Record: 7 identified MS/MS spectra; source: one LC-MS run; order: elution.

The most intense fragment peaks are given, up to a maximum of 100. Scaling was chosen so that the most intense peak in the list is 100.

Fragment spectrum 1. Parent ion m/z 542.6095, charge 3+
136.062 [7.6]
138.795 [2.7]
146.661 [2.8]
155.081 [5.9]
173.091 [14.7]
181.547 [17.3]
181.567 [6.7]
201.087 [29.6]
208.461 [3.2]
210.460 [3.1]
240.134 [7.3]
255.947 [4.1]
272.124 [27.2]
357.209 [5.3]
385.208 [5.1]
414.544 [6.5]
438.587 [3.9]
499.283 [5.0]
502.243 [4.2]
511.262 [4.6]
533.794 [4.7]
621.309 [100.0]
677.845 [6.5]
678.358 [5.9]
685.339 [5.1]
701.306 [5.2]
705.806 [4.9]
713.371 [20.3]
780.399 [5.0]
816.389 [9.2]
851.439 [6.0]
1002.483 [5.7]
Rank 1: AEALPAASVSQTHESK [0.90]
Precursor mass error: +0.6 ppm
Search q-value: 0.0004
Protein's organism: Mus musculus
Observed mass: 1624.807 Da
Peak annotations:
mz,ion
816.389,y7+
1002.483,y9+
621.309,y12++
677.845,y13++
713.371,y14++
201.087,b2+
272.124,b3+
385.208,b4+
173.091,a2+
240.134,int PAA

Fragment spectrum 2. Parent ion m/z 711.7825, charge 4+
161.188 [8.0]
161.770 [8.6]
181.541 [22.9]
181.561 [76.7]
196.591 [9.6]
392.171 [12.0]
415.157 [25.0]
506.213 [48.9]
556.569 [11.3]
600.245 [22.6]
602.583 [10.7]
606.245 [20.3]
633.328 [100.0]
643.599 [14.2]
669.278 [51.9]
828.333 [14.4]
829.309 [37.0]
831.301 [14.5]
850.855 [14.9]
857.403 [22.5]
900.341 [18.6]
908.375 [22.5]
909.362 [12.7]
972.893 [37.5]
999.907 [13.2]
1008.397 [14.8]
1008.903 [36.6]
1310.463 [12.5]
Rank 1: C[+57.0215]GESGHLAKDC[+57.0215]DLQEDEAC[+57.0215]YNC[+57.0215]GR [0.90]
Precursor mass error: +0.2 ppm
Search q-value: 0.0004
Protein's organism: Mus musculus
Observed mass: 2843.101 Da
Peak annotations:
mz,ion
392.171,y3+
196.591,y3++
506.213,y4+
669.278,y5+
829.309,y6+
415.157,y6++
900.341,y7+
850.855,b15++
908.375,b16++
972.893,b17++
1008.397,b18++
999.907,b18-NH3++

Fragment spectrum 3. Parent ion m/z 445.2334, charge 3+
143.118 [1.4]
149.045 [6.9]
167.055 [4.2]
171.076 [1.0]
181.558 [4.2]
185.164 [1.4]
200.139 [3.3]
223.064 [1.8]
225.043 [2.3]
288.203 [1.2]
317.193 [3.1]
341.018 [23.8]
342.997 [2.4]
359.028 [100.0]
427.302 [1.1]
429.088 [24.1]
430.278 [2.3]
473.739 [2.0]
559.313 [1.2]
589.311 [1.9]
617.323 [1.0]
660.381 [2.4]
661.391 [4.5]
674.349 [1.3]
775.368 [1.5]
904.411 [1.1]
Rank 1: RPTSFADELAAR [0.90]
Precursor mass error: -0.2 ppm
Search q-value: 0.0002
Protein's organism: Mus musculus
Observed mass: 1332.678 Da
Peak annotations:
mz,ion
317.193,y3+
430.278,y4+
559.313,y5+
674.349,y6+
589.311,b5+
775.368,b7+
904.411,b8+

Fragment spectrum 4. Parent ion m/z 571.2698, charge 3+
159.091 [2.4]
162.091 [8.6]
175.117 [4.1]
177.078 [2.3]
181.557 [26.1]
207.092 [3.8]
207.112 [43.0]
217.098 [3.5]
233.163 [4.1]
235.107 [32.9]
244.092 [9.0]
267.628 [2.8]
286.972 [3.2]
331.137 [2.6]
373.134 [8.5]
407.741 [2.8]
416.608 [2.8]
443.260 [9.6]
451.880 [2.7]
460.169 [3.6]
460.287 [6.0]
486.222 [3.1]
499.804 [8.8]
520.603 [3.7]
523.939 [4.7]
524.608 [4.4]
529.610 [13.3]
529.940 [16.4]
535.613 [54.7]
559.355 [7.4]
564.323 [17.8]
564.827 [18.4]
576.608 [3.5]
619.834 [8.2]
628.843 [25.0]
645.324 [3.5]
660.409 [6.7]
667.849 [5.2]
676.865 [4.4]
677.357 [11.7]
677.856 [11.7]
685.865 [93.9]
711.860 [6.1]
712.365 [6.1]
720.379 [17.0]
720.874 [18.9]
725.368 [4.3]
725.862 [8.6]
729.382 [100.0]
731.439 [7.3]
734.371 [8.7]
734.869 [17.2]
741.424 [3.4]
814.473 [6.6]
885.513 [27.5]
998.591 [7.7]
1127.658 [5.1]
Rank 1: ENELYESLM[+15.9949]NIANR [0.85]
Precursor mass error: -0.4 ppm
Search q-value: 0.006
Protein's organism: Mus musculus
Observed mass: 1710.788 Da
Peak annotations:
mz,ion
175.117,y1+
734.371,y6+
734.869,y12++
244.092,b2+
373.134,b3+
486.222,b4+
725.862,y12-H2O++

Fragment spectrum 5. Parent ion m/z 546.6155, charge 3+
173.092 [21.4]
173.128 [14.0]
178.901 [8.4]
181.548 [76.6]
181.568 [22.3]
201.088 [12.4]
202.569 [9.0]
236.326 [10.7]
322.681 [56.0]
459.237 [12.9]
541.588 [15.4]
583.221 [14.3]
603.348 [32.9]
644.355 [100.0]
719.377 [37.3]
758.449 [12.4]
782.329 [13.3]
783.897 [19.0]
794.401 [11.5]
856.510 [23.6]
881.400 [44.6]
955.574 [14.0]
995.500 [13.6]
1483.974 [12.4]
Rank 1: AEDTEHVVIPVC[+57.0215]LR [0.90]
Precursor mass error: +0.2 ppm
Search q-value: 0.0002
Protein's organism: Mus musculus
Observed mass: 1636.825 Da
Peak annotations:
mz,ion
644.355,y5+
322.681,y5++
856.510,y7+
955.574,y8+
719.377,y12++
783.897,y13++
201.088,b2+
782.329,b7+
881.400,b8+
173.092,a2+

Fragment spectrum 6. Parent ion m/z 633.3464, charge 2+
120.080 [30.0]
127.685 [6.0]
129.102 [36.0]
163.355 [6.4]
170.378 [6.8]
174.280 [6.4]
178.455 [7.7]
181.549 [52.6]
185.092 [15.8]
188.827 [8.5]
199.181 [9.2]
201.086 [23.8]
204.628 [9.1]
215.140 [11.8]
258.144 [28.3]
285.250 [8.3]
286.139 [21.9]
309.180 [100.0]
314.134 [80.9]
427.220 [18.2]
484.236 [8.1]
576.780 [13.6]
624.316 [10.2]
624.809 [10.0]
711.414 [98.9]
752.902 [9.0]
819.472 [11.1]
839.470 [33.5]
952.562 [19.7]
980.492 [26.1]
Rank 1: [+42.0106]-AAEIQPQPLTR [0.90]
Precursor mass error: +0.5 ppm
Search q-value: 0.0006
Protein's organism: Mus musculus
Observed mass: 1264.678 Da
Peak annotations:
mz,ion
711.414,y6+
839.470,y7+
952.562,y8+
185.092,b2+
314.134,b3+
427.220,b4+
286.139,a3+

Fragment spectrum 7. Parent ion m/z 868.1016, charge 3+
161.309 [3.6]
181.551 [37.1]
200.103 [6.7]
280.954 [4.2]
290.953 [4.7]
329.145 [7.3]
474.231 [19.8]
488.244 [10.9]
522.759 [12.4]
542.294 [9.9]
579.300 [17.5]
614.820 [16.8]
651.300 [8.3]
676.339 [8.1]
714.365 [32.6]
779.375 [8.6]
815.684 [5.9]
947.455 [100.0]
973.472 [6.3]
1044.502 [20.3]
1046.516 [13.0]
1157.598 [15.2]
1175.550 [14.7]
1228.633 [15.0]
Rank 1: GPAPAGGPAPAEALAQAEVPAQYPSER [0.90]
Precursor mass error: +0.2 ppm
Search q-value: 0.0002
Protein's organism: Mus musculus
Observed mass: 2601.283 Da
Peak annotations:
mz,ion
488.244,y4+
651.300,y5+
779.375,y6+
947.455,y8+
474.231,y8++
1046.516,y9+
1175.550,y10+
676.339,b9+
973.472,b12+
1044.502,b13+
1157.598,b14+
1228.633,b15+
200.103,int AQ
329.145,int QAE

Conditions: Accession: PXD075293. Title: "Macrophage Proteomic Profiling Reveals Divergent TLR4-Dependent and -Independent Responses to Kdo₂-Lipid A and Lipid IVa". The sample was taken from Mus musculus. Immortalized mouse bone-marrow-derived macrophages were stimulated with hexa-acylated Kdo2-lipid A or tetra-acylated lipid IVa extracellularly, by transfection, or by Pam3CSK4 priming followed by transfection (non-canonical inflammasome stimulation), and profiled by label-free proteomics. These runs are a pilot comparing acyloxyacyl hydrolase (AOAH) knockout and wild-type macrophages under double stimulation with Kdo2-lipid A. The sample: strain: immortalized bone-marrow-derived macrophages (iBMDM); material: cells; genotype: AOAH knockout; treatment: Pam3CSK4 priming then transfected Kdo2-lipid A (double stimulation); time: 6 h priming then 24 h transfection. The proteins had been digested by trypsin. Instrument: LTQ Orbitrap Elite; fragmentation: HCD.